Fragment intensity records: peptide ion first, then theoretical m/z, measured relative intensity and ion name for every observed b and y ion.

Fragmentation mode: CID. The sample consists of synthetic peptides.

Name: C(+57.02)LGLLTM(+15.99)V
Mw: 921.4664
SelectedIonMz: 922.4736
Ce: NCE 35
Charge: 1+
peak_mz: [265.12, 274.12, 331.14, 366.17, 444.23, 479.25, 557.31, 592.34, 649.36, 658.36, 762.44, 805.39]
RelativeIntensity: [4, 2, 15, 22, 24, 29, 57, 12, 31, 45, 2, 100]
annotation: ["y2", "b2", "b3", "y3", "b4", "y4", "b5", "y5", "y6", "b6", "y7", "b7"]

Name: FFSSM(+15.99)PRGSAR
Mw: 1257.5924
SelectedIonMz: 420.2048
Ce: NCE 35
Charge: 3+
peak_mz: [167.10, 175.12, 195.61, 246.16, 295.14, 322.19, 382.18, 390.21, 395.70, 435.20, 439.22, 469.21, 482.74, 507.23, 542.75, 546.31, 556.27, 616.24, 643.36, 713.30, 790.40, 926.42, 964.46]
RelativeIntensity: [1, 1, 1, 1, 23, 3, 2, 1, 1, 1, 4, 1, 100, 1, 1, 1, 17, 1, 1, 1, 1, 1, 1]
annotation: ["y3++", "y1", "y4++", "y2", "b2", "y6++", "b3", "y4", "y7++", "b7++", "y8++", "b4", "y9++", "b9++", "b10++", "y5", "y10++", "b5", "y6", "b6", "y7", "b8", "y9"]

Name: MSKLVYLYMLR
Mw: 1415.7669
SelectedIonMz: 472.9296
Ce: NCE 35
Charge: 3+
peak_mz: [174.09, 175.12, 210.13, 219.08, 280.17, 288.20, 291.66, 348.20, 361.70, 418.24, 419.24, 429.73, 460.26, 479.26, 499.77, 535.81, 559.33, 565.29, 582.31, 599.85, 621.83, 643.37, 695.39, 722.39, 835.47, 858.45, 957.52, 998.54, 1070.61, 1129.58, 1198.70]
RelativeIntensity: [1, 2, 1, 3, 2, 15, 21, 25, 9, 45, 57, 13, 3, 1, 12, 1, 11, 6, 100, 6, 2, 58, 16, 26, 19, 2, 1, 2, 1, 1, 1]
annotation: ["b3++", "y1", "y3++", "b2", "b5++", "y2", "y4++", "y5++", "b6++", "b7++", "y3", "y6++", "b4", "y7++", "b8++", "y8++", "b5", "b9++", "y4", "y9++", "b10++", "y10++", "y5", "b6", "b7", "y6", "y7", "b8", "y8", "b9", "y9"]

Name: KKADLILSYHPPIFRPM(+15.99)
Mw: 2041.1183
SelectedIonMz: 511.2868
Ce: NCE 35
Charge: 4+
peak_mz: [164.62, 166.05, 186.12, 210.11, 222.13, 257.20, 261.51, 263.11, 278.68, 290.52, 328.23, 335.22, 337.51, 340.18, 390.56, 391.76, 391.87, 419.21, 420.88, 422.91, 435.28, 437.24, 443.26, 455.26, 458.57, 492.96, 496.27, 505.77, 516.81, 533.96, 541.98, 556.35, 566.28, 572.30, 585.34, 587.30, 594.01, 630.81, 638.68, 669.43, 679.36, 682.39, 687.36, 738.93, 743.90, 776.41, 782.51, 800.44, 812.47, 869.55, 873.47, 890.52, 893.47, 957.52, 1010.52, 1032.61, 1260.62]
RelativeIntensity: [1, 1, 1, 1, 1, 1, 1, 1, 2, 1, 1, 15, 1, 1, 1, 9, 9, 1, 2, 1, 3, 13, 2, 1, 12, 3, 4, 1, 1, 1, 1, 8, 1, 1, 3, 10, 1, 63, 1, 14, 3, 1, 100, 1, 4, 1, 1, 1, 1, 1, 5, 1, 1, 1, 1, 1, 1]
annotation: ["b3++", "y1", "b5+++", "y3++", "b4++", "b2", "b7+++", "y2", "b5++", "b8+++", "b3", "b6++", "y8+++", "y5++", "b10+++", "b7++", "y9+++", "y3", "y10+++", "b11+++", "b8++", "y7++", "b4", "b12+++", "y11+++", "b13+++", "y12+++", "y8++", "b9++", "y13+++", "b14+++", "b5", "y4", "y14+++", "b10++", "y9++", "b15+++", "y10++", "y16+++", "b6", "y5", "b12++", "y11++", "b13++", "y12++", "y6", "b7", "y13++", "b14++", "b8", "y7", "b15++", "y15++", "y16++", "y8", "b9", "y10"]

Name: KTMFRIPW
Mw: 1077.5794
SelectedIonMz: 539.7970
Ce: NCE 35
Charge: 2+
peak_mz: [205.10, 230.15, 286.17, 302.15, 332.68, 359.71, 361.19, 389.23, 415.23, 425.23, 437.75, 475.75, 508.26, 571.34, 664.36, 718.40, 777.44, 849.44, 874.50, 950.49]
RelativeIntensity: [2, 3, 1, 32, 1, 1, 1, 1, 5, 2, 12, 1, 4, 7, 5, 24, 26, 62, 1, 100]
annotation: ["y1", "b2", "y4++", "y2", "b5++", "y5++", "b3", "b6++", "y3", "y6++", "b7++", "y7++", "b4", "y4", "b5", "y5", "b6", "y6", "b7", "y7"]

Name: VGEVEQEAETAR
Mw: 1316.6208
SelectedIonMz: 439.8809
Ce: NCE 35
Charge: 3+
peak_mz: [157.10, 174.11, 175.12, 246.16, 274.15, 286.14, 347.20, 385.21, 402.70, 467.22, 476.25, 514.25, 516.75, 547.28, 581.27, 609.78, 642.31, 676.33, 771.35, 804.38, 842.39]
RelativeIntensity: [6, 3, 35, 10, 11, 26, 67, 100, 35, 32, 64, 59, 27, 30, 7, 8, 48, 11, 83, 1, 7]
annotation: ["b2", "y3++", "y1", "y2", "y5++", "b3", "y3", "b4", "y7++", "y8++", "y4", "b5", "y9++", "y5", "y10++", "y11++", "b6", "y6", "b7", "y7", "b8"]

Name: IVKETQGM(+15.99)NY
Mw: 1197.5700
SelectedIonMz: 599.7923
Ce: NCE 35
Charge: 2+
peak_mz: [182.08, 213.16, 286.18, 296.12, 341.25, 350.21, 378.72, 443.16, 452.23, 470.30, 493.72, 500.18, 509.26, 543.25, 571.34, 628.24, 699.40, 729.29, 756.43, 858.33, 903.46, 986.42, 1017.50, 1085.49]
RelativeIntensity: [2, 18, 1, 24, 9, 1, 1, 12, 6, 16, 3, 68, 25, 10, 26, 22, 88, 12, 5, 45, 36, 100, 8, 5]
annotation: ["y1", "b2", "b5++", "y2", "b3", "b6++", "b7++", "y3", "b8++", "b4", "y8++", "y4", "b9++", "y9++", "b5", "y5", "b6", "y6", "b7", "y7", "b8", "y8", "b9", "y9"]

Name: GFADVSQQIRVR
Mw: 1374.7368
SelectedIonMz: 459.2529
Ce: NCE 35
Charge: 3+
peak_mz: [175.12, 205.10, 215.65, 272.19, 276.13, 336.22, 391.16, 400.25, 443.76, 490.23, 493.30, 543.37, 550.81, 551.79, 577.26, 586.33, 601.32, 671.43, 705.32, 833.38, 946.46]
RelativeIntensity: [1, 16, 1, 1, 6, 1, 5, 3, 21, 5, 7, 1, 32, 4, 3, 100, 1, 1, 1, 1, 1]
annotation: ["y1", "b2", "y3++", "y4++", "b3", "y5++", "b4", "y6++", "y7++", "b5", "y8++", "y4", "y9++", "b10++", "b6", "y10++", "b11++", "y5", "b7", "b8", "b9"]

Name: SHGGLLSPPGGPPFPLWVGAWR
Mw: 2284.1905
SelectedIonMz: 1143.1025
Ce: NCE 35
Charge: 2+
peak_mz: [339.14, 361.20, 432.24, 452.23, 480.75, 489.26, 529.27, 565.31, 588.33, 652.34, 663.36, 720.38, 749.39, 756.40, 768.91, 774.40, 846.45, 849.44, 860.95, 887.49, 898.98, 903.47, 917.49, 927.49, 960.49, 963.01, 974.04, 984.54, 1031.06, 1057.54, 1099.59, 1131.61, 1154.60, 1228.66, 1301.66, 1325.72, 1382.74, 1398.72, 1439.76, 1511.80, 1536.81, 1633.86, 1697.88, 1720.90, 1796.95, 1833.98, 1853.97, 1925.01, 1947.06]
RelativeIntensity: [1, 1, 1, 4, 1, 6, 1, 9, 5, 28, 1, 1, 2, 1, 1, 6, 1, 1, 2, 1, 1, 3, 1, 1, 12, 1, 1, 14, 5, 1, 2, 1, 1, 2, 8, 20, 5, 1, 7, 4, 12, 100, 4, 23, 6, 6, 1, 2, 1]
annotation: ["b4", "y2", "y3", "b5", "b11++", "y4", "b12++", "b6", "y5", "b7", "y11++", "y13++", "b8", "b16++", "y14++", "y6", "b9", "b17++", "y16++", "y7", "b18++", "b10", "y17++", "b19++", "b11", "b20++", "y18++", "y8", "y20++", "b12", "y21++", "y9", "b13", "y10", "b14", "y11", "y12", "b15", "y13", "b16", "y14", "y15", "b17", "y16", "b18", "y17", "b19", "b20", "y18"]

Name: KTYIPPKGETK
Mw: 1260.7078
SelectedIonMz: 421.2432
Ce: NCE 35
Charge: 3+
peak_mz: [147.11, 189.11, 197.11, 230.15, 248.16, 302.18, 330.19, 350.71, 377.20, 378.72, 393.21, 434.22, 435.26, 443.26, 506.30, 507.78, 516.79, 558.31, 562.32, 567.31, 603.35, 659.37, 700.40, 756.43, 828.50, 869.51, 885.52, 1032.57]
RelativeIntensity: [3, 1, 1, 9, 53, 1, 1, 1, 2, 34, 4, 9, 9, 2, 29, 39, 17, 14, 5, 100, 3, 9, 1, 20, 1, 2, 1, 1]
annotation: ["y1", "y3++", "b3++", "b2", "y2", "b5++", "y6++", "b6++", "y3", "y7++", "b3", "y4", "y8++", "b8++", "b4", "b9++", "y9++", "b10++", "y5", "y10++", "b5", "y6", "b6", "y7", "b7", "y8", "b8", "y9"]

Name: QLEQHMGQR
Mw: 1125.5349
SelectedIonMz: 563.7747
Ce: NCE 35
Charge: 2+
peak_mz: [175.12, 242.15, 246.12, 303.18, 314.65, 360.20, 371.19, 378.68, 412.69, 443.20, 476.72, 491.24, 499.25, 499.75, 628.30, 636.31, 756.36, 767.35, 824.37, 885.40, 952.43, 998.48]
RelativeIntensity: [30, 12, 8, 6, 27, 90, 28, 28, 5, 30, 25, 98, 58, 58, 84, 15, 54, 100, 12, 72, 32, 10]
annotation: ["y1", "b2", "y4++", "y2", "y5++", "y3", "b3", "y6++", "b7++", "y7++", "b8++", "y4", "b4", "y8++", "y5", "b5", "y6", "b6", "b7", "y7", "b8", "y8"]

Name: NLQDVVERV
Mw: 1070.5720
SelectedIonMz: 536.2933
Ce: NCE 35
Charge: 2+
peak_mz: [228.13, 251.65, 274.19, 356.19, 403.23, 422.73, 471.22, 477.75, 479.27, 502.30, 570.29, 601.37, 669.36, 716.39, 798.40, 844.45, 954.50, 957.54]
RelativeIntensity: [17, 1, 14, 18, 25, 16, 10, 100, 11, 47, 19, 15, 13, 42, 6, 62, 2, 1]
annotation: ["b2", "y4++", "y2", "b3", "y3", "y7++", "b4", "b8++", "y8++", "y4", "b5", "y5", "b6", "y6", "b7", "y7", "b8", "y8"]

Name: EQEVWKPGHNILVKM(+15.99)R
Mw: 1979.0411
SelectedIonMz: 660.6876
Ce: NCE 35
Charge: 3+
peak_mz: [258.11, 322.15, 387.15, 388.25, 400.70, 445.27, 449.23, 450.25, 486.22, 513.80, 542.31, 546.27, 549.32, 590.83, 603.29, 654.88, 662.40, 672.30, 716.37, 747.92, 775.49, 797.46, 800.39, 829.95, 861.98, 889.53, 897.45, 926.01, 954.47, 1026.59, 1091.53, 1180.66, 1205.57]
RelativeIntensity: [6, 3, 5, 3, 2, 7, 2, 5, 5, 6, 5, 9, 9, 46, 12, 100, 4, 4, 9, 82, 8, 23, 2, 6, 21, 7, 2, 3, 1, 1, 1, 2, 1]
annotation: ["b2", "y2", "b3", "y6++", "b6++", "y7++", "b7++", "y3", "b4", "y8++", "y9++", "b9++", "y4", "y10++", "b10++", "y11++", "y5", "b5", "b12++", "y12++", "y6", "y13++", "b6", "b14++", "y14++", "y7", "b7", "y15++", "b8", "y8", "b9", "y10", "b10"]

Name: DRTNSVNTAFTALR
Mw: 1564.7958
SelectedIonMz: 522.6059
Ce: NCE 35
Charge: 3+
peak_mz: [175.12, 187.10, 230.65, 244.12, 272.14, 287.63, 288.20, 304.18, 337.17, 339.70, 359.24, 373.18, 390.22, 394.19, 444.71, 447.25, 460.29, 480.23, 487.23, 496.78, 540.30, 553.76, 574.26, 604.29, 607.36, 639.81, 647.84, 673.33, 678.39, 696.35, 779.44, 787.37, 888.42, 893.48, 959.45, 1106.52]
RelativeIntensity: [4, 1, 1, 1, 1, 3, 10, 6, 18, 1, 16, 2, 5, 7, 12, 18, 28, 81, 2, 5, 1, 25, 22, 12, 100, 10, 1, 27, 12, 4, 4, 7, 2, 23, 5, 1]
annotation: ["y1", "b3++", "y4++", "b4++", "b2", "b5++", "y2", "y5++", "b6++", "y6++", "y3", "b3", "y7++", "b7++", "b8++", "y8++", "y4", "b9++", "b4", "y9++", "y10++", "b10++", "b5", "b11++", "y5", "b12++", "y12++", "b6", "y6", "b13++", "y7", "b7", "b8", "y8", "b9", "b10"]